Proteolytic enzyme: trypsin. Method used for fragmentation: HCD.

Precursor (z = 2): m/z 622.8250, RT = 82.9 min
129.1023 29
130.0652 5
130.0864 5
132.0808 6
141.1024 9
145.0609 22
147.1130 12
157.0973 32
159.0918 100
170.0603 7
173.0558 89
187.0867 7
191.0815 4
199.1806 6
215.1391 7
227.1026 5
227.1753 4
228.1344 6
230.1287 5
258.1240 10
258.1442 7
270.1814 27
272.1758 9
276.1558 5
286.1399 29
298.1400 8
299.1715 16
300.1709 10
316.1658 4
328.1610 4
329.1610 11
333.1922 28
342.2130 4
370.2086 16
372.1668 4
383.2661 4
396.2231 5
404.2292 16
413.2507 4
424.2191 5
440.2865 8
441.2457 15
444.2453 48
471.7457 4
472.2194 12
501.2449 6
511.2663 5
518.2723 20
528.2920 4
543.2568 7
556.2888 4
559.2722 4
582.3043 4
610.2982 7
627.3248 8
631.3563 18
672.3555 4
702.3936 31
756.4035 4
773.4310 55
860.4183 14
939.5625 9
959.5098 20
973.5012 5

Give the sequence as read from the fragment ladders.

The precursor has m/z 622.8250 and charge 2+, which gives a neutral mass of 1243.635 Da.

Series: y; read from: C-terminus; start: water plus a proton (19.018):
y1 147.1130: +128.0952 = K
y2 333.1922: +186.0792 = W
y3 404.2292: +71.0370 = A
y4 518.2723: +114.0431 = N
y5 631.3563: +113.0840 = L/I
y6 702.3936: +71.0373 = A
y7 773.4310: +71.0374 = A
y8 959.5098: +186.0788 = W
MH+ exceeds the last y ion by 285.13, corresponding to possibly E + R, or V + W

The b series is read from the N-terminus and starts from a proton (1.007):
b ion 173.0558: +172.0485 = possibly D + G
b ion 286.1399: +113.0841 = L/I
b ion 472.2194: +186.0795 = W
b ion 543.2568: +71.0374 = A

These steps get as far as [172.0485 Da]LWAALNAWK, leaving the gaps open. L is written for L/I.

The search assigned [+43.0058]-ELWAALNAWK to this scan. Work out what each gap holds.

- [+43.0058]-E: calculated 172.048, observed 172.0485
Its calculated mass is 1243.635 Da, and the precursor gives 1243.635.

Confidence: 0.99
Marked peaks: 129.1023 y1-H2O, 130.0864 y1-NH3, 145.0609 a1, 147.1130 y1, 159.0918 imm(W), 173.0558 b1, 228.1344 LN internal, 230.1287 WA-CO internal, 258.1240 WA internal, 258.1442 a2, 272.1758 LW-CO internal, 286.1399 b2, 299.1715 ALN internal, 300.1709 LW internal, 316.1658 y2-NH3, 329.1610 WAA internal, 333.1922 y2, 370.2086 AALN internal, 372.1668 NAW internal, 404.2292 y3, 471.7457 y8-NH3++, 472.2194 b3, 501.2449 y4-NH3, 518.2723 y4, 528.2920 y9-NH3++, 543.2568 b4, 631.3563 y5, 702.3936 y6, 756.4035 y7-NH3, 773.4310 y7, 959.5098 y8